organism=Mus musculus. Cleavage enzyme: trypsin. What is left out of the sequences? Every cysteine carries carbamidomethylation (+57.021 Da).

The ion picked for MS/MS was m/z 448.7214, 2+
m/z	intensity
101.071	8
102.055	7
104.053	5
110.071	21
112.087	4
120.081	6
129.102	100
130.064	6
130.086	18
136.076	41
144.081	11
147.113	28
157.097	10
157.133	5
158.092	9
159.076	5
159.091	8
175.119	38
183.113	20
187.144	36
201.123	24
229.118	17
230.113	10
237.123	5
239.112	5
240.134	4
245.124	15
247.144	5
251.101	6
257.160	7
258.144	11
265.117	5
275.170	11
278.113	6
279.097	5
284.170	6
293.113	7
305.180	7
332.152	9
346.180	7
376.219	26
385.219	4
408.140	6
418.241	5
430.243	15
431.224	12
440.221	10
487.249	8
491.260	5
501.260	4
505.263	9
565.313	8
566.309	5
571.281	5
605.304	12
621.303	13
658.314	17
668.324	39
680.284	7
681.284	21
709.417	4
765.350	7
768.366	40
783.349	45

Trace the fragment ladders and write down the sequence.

The precursor sits at m/z 448.7214 with charge 2+, so the neutral mass is 895.428 Da.

Series: y; read from: C-terminus; start: water plus a proton (19.018):
y1 147.113: +128.095 = K
y2 275.170: +128.057 = Q
y3 376.219: +101.049 = T
y4 505.263: +129.044 = E
y5 668.324: +163.061 = Y
y6 783.349: +115.025 = D
Last y -> MH+ (whole peptide): 113.09 = L/I

Sequence matched: LDYETQK (theoretical mass 895.429 Da). Note that the steps do not separate L from I.

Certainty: 99%
Peak identities: imm(Q) 101.07, imm(E) 102.06, y(1)-H2O 129.10, y(1)-NH3 130.09, imm(Y) 136.08, y(1) 147.11, a(2) 201.12, b(2) 229.12, y(2)-H2O 257.16, y(2)-NH3 258.14, y(2) 275.17, y(3) 376.22, int. DYE 408.14, y(4)-H2O 487.25, y(4) 505.26, y(5) 668.32, y(6) 783.35
Looks chimeric with: KYNWSAK (2+, m/z 448.73): y(3) 305.18, y(4) 491.26, y(5) 605.30, y(6) 768.37